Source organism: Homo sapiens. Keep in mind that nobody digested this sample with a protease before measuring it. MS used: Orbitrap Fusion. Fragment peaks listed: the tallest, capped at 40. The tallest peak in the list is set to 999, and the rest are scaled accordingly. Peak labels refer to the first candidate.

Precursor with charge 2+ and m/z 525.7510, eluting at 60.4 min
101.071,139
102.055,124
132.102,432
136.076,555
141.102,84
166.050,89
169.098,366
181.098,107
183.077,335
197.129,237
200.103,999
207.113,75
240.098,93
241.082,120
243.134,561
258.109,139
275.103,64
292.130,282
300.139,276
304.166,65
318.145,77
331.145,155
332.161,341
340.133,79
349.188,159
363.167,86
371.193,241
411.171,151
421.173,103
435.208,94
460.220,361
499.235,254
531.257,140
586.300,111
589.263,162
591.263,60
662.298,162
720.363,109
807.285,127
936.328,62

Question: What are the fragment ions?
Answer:
132.102	y1 +L
720.363	y6
200.103	b2 +AQ
331.145	b3 +M
499.235	b5 +PA
662.298	b6 +Y
243.134	y2-H2O
371.193	y3-H2O
183.077	b2-NH3
411.171	b4-NH3
141.102	PA-CO internal
169.098	PA internal
240.098	QE-H2O internal
258.109	QE internal
292.130	YQ internal
300.139	MPA internal
332.161	PAY internal
363.167	AYQ internal
421.173	YQE internal
460.220	PAYQ internal
589.263	PAYQE internal
101.071	immonium Q
102.055	immonium E
136.076	immonium Y

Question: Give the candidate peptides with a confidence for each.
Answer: AQMPAYQEL
Confidence: confident, 99%

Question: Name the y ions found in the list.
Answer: y1 and y6.

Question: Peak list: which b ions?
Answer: b2, b3, b5 and b6.

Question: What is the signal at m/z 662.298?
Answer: mz=662.298; ion=b6; description=the first 6 residues (AQMPAY), charge 1+

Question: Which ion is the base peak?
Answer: m/z 200.103: b2, the first 2 residues (AQ), charge 1+.